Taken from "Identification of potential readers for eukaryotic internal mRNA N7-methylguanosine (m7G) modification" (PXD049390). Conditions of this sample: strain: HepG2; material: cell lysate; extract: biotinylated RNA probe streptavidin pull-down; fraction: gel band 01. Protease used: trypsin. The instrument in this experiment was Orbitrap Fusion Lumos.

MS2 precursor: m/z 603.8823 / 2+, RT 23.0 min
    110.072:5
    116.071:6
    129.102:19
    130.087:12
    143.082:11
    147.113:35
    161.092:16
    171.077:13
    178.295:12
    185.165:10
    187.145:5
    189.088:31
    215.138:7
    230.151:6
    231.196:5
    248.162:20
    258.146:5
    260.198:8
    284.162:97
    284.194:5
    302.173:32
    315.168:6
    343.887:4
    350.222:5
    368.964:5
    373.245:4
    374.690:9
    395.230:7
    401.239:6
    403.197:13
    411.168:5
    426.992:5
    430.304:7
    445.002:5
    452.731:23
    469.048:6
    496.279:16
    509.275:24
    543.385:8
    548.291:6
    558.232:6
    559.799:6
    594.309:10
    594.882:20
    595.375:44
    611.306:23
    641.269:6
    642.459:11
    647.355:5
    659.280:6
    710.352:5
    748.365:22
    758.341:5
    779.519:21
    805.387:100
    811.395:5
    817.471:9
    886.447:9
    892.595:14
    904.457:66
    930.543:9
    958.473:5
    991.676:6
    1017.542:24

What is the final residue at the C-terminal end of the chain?
Lysine, K.

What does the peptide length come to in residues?
Number of residues: 11.

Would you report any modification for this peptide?
Modifications to report: none.

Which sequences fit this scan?
#1 QSVLHVLGILK (confidence 0.99)

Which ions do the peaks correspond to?
595.375 precursor-NH3++
147.113 y1
779.519 y7
594.882 precursor-H2O++
129.102 y1-H2O
892.595 y8
130.087 y1-NH3
642.459 y6
930.543 b9-NH3
543.385 y5
260.198 y2
430.304 y4
315.168 b3
991.676 y9
548.291 b5-NH3
647.355 b6-NH3
110.072 imm(H)
350.222 internal VLH
Probable second peptide in the scan: STLVGHDTFTK (2+), giving b2 189.088, y2 248.162, b3 302.173, y3 395.230, b4 401.239, y4 496.279, y5 611.306, b7 710.352, y6 748.365, y7 805.387, b8 811.395, y8 904.457, b9 958.473, y9 1017.542